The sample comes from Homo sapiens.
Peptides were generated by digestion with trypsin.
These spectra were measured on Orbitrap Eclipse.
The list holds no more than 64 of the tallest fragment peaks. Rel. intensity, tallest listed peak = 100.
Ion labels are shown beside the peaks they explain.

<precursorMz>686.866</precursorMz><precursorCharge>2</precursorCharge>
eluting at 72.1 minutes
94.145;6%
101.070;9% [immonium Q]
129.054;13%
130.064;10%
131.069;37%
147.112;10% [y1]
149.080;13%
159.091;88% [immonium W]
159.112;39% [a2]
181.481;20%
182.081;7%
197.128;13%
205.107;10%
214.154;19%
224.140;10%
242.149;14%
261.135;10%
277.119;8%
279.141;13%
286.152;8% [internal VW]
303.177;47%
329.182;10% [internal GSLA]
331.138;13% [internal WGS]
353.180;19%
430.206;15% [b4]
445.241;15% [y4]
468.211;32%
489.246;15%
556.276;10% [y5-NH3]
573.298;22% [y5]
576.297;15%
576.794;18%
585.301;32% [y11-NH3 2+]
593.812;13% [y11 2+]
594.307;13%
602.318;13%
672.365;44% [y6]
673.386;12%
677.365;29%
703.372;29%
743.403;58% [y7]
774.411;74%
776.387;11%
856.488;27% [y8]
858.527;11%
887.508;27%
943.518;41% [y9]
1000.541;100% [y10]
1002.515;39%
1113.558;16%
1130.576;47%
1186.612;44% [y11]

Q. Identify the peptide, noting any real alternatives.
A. SVWGSLAVQNSPK
Estimated probability: 99%

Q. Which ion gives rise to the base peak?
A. The peak at m/z 1000.541 comes from y10, that is, the last 10 residues (GSLAVQNSPK), charge 1+.

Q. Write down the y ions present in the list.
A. y1, y4, y5, y6, y7, y8, y9, y10 and y11.

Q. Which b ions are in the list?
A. b4.

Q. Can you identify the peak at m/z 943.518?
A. The peak at m/z 943.518 belongs to y9, i.e. the last 9 residues (SLAVQNSPK), charge 1+.